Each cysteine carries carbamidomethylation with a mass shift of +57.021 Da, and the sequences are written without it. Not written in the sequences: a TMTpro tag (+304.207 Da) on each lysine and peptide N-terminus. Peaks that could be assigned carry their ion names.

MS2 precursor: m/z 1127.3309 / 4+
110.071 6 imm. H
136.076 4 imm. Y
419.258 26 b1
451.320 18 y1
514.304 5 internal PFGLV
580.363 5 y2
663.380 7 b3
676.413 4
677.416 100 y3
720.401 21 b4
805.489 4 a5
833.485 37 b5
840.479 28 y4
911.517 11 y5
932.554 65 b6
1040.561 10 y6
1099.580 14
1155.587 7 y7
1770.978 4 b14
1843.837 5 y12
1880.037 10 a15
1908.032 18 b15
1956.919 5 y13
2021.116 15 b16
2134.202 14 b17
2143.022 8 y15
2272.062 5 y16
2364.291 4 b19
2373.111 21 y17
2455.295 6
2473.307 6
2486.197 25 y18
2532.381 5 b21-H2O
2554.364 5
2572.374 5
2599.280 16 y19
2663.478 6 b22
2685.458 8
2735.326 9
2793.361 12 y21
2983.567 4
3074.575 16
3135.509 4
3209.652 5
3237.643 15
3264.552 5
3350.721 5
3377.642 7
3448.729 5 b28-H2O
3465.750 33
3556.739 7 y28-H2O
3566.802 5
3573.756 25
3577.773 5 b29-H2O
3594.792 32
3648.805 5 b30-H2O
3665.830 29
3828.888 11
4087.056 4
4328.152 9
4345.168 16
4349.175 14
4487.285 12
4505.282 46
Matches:
1) NPFGLVPVLENTQGHLITESVITCEYLDEAYPEK plus a sodium ion in place of a proton (+21.982 Da), site not determined - fairly high
Protein's organism: Rattus norvegicus
Precursor neutral mass: 4505.294 Da

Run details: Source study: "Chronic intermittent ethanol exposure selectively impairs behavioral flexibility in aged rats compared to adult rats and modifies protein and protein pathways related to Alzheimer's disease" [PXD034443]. Species of origin: Rattus norvegicus. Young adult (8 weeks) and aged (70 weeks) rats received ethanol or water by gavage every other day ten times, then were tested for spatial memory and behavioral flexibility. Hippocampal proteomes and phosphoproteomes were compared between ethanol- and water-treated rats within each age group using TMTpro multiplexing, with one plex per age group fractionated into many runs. The sample: material: hippocampus; time: aged (70 weeks old at start); tmt mix: ethanol gavage and water gavage rats; fraction: 4. Protein cleavage by trypsin. What were the spectra measured on? Q Exactive HF.